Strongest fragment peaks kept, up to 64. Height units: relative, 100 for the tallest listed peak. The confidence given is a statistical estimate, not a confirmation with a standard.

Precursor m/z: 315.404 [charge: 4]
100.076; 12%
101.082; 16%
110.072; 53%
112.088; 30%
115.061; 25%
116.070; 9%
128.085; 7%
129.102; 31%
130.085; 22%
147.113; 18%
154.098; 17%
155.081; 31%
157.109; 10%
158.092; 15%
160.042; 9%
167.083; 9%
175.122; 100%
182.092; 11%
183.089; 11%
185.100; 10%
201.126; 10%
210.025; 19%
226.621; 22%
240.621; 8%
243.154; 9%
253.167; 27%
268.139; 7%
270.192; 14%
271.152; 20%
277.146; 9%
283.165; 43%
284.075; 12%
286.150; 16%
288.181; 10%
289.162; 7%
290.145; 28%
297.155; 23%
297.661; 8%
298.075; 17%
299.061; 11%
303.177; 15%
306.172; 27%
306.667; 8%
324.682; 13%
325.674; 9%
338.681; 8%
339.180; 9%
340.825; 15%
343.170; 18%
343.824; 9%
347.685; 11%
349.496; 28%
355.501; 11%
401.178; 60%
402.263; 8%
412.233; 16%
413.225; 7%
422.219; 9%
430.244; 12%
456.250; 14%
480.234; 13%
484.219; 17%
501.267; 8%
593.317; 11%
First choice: LRGEHTM[+15.9949]QDR [0.99]
Modified residues: oxidation on M7
Calculated mass: 1257.5884 Da
Intensity explained: 37%
Bonds covered: 6 of 9
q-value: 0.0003
Protein match: Small ribosomal subunit protein uS7 (rpsG, Q04MH8)
Observed mass: 1257.587 Da
Stretches of unproven order: L1-R2, G3-E4, M7-Q8
Peak annotations:
100.076; 12% ?
101.082; 16% ?
110.072; 53% Imm-H
112.088; 30% Imm-R-NH3
115.061; 25% ?
116.070; 9% ?
128.085; 7% ?
129.102; 31% ?
130.085; 22% ?
147.113; 18% ?
154.098; 17% ?
155.081; 31% ?
157.109; 10% y1-H2O
158.092; 15% y1-NH3
160.042; 9% ?
167.083; 9% ?
175.122; 100% y1
182.092; 11% ?
183.089; 11% ?
185.100; 10% ?
201.126; 10% ?
210.025; 19% ?
226.621; 22% ?
240.621; 8% ?
243.154; 9% ?
253.167; 27% b2-NH3
268.139; 7% ?
270.192; 14% b2
271.152; 20% ?
277.146; 9% ?
283.165; 43% ?
284.075; 12% ?
286.150; 16% ?
288.181; 10% ?
289.162; 7% ?
290.145; 28% y2
297.155; 23% ?
297.661; 8% ?
298.075; 17% ?
299.061; 11% ?
303.177; 15% ?
306.172; 27% ?
306.667; 8% ?
324.682; 13% ?
325.674; 9% ?
338.681; 8% b6-H2O++
339.180; 9% ?
340.825; 15% ?
343.170; 18% internal RGE
343.824; 9% ?
347.685; 11% b6++
349.496; 28% ?
355.501; 11% ?
401.178; 60% y3-NH3
402.263; 8% ?
412.233; 16% ?
413.225; 7% ?
422.219; 9% ?
430.244; 12% ?
456.250; 14% b4
480.234; 13% internal RGEH
484.219; 17% ?
501.267; 8% ?
593.317; 11% b5

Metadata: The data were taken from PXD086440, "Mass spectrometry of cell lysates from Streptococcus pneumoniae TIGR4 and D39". The study covers Streptococcus pneumoniae TIGR4 and Streptococcus pneumoniae D39. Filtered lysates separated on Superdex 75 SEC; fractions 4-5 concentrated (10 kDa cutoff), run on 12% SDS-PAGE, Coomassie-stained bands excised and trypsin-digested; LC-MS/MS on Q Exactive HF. Sample conditions: strain: TIGR4; genotype: wild type; material: cell lysate; extract: size-exclusion fractions 4-5, >10 kDa, SDS-PAGE band. The peptides come from proteins digested with trypsin. MS used: Q Exactive HF.